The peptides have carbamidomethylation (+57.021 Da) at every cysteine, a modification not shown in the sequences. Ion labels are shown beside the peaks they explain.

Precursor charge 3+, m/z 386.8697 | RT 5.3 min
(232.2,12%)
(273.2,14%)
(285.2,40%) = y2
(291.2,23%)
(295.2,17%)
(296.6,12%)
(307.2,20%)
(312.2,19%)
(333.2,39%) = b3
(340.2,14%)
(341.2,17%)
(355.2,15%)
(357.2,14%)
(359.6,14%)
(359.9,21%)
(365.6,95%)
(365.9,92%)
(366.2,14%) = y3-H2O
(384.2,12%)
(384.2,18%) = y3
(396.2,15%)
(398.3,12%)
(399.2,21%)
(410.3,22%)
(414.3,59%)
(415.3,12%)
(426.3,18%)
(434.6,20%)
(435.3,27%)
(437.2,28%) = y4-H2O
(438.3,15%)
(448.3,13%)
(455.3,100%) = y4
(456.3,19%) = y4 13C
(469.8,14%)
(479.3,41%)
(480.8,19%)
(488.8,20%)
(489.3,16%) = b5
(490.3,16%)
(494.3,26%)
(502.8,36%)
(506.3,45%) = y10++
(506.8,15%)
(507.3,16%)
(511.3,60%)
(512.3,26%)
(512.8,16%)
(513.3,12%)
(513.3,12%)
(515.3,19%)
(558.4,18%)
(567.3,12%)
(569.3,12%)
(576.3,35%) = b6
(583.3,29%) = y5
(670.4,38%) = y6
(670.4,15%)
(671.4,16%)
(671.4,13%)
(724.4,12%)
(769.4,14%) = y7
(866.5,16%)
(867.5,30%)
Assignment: M(+15.99)GKGVSKAVEH
Estimated confidence: firm
Elemental formula: C48H83N15O16S
Error: +0.8 ppm
Bond coverage: 8 of 10
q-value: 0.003
Protein: Alpha-enolase (ENO1, P06733)
Species: Homo sapiens
Observed mass: 1157.587 Da
Peptide ends: one end was not made by the enzyme
Residues the ladder does not order: G2-K3, E10-H11

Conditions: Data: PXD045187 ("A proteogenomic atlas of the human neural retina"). The sample is from Homo sapiens. Sample conditions: material: neural retina; clinical group: healthy (no visual impairment). The proteins underwent chymotrypsin digestion. Spectrometer: timsTOF Pro 2. Low-resolution MS/MS; allow 0.5 m/z on fragment masses.